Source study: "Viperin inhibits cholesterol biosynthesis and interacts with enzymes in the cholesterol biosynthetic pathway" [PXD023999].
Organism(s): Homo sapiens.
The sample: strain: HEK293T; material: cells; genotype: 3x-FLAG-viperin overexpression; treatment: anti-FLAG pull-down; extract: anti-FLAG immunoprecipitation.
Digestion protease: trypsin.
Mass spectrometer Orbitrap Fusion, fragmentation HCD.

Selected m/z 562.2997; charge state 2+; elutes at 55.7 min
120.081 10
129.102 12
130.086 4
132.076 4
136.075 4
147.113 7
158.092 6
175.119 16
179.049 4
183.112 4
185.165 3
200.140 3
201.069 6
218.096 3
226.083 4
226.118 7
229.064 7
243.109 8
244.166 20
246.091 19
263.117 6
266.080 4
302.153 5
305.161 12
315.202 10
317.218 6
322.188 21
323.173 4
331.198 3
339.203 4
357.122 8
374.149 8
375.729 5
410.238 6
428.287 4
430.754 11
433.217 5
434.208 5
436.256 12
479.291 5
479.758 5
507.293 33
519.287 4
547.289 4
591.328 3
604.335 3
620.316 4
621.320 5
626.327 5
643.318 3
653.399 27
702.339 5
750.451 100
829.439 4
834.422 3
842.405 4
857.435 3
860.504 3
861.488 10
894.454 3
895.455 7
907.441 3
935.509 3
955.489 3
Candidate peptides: {"MNQPPQIAPK": "99%"}
Modified residues: none
Elemental formula: C49H82N14O14S
Calculated mass: 1122.5856 Da
Share of listed intensity explained: 59%
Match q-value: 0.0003
Protein match: Eukaryotic translation initiation factor 4 gamma 1 (EIF4G1, Q04637)
Protein's organism: Homo sapiens
Residues whose order the peaks leave open: M1-N2, P5-Q6
Ions assigned: 129.102 -> y1-H2O; 130.086 -> y1-NH3; 147.113 -> y1; 218.096 -> a2; 226.118 -> internal QP; 229.064 -> b2-NH3; 243.109 -> internal NQ; 244.166 -> y2; 246.091 -> b2; 315.202 -> y3; 323.173 -> internal QPP; 339.203 -> internal PQI; 357.122 -> b3-NH3; 374.149 -> b3; 375.729 -> y7++; 410.238 -> internal PQIA; 428.287 -> y4; 436.256 -> internal PPQI; 507.293 -> internal PPQIA; 653.399 -> y6; 750.451 -> y7; 861.488 -> y8-NH3